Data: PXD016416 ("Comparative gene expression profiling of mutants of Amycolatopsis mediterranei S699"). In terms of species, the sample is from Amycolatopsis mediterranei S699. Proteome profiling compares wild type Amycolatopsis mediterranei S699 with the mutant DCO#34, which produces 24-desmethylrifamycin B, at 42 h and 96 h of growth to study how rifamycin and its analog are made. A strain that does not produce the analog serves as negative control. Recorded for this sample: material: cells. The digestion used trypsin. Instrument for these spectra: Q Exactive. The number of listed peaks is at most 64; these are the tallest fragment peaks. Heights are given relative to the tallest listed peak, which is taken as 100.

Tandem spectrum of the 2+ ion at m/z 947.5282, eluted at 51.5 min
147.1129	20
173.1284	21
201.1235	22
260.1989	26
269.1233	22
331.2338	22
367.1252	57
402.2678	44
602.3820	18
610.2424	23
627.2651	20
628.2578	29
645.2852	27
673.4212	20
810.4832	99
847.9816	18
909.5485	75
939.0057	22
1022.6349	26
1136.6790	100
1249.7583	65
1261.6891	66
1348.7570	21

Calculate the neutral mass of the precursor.
M = (m/z − 1.00728) × 2 = 1893.042 Da.

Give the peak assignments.
  147.11 y1 +K
  260.20 y2 +L
  331.23 y3 +A
  402.27 y4 +A
  602.38 y6 +TV
  673.42 y7 +A
  810.48 y8 +H
  909.55 y9 +V
  1022.63 y10 +I
  1136.68 y11 +N
  1249.76 y12 +I
  201.12 b2 +SL
  645.29 b7
  627.27 b7-18
  628.26 b7-17
  173.13 a2
  939.01 precursor-17^2+

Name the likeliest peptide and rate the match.
SLGSDNAINIVHATVAALK
P(correct): 0.99
Next best: -

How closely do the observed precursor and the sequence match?
The theoretical value, m/z 947.5233, yields a relative error of +5.2 ppm.

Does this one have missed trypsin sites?
No missed sites.

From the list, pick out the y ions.
y1, y2, y3, y4, y6, y7, y8, y9, y10, y11 and y12.

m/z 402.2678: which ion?
What appears at m/z 402.2678 is y4, namely the last 4 residues (AALK), charge 1+.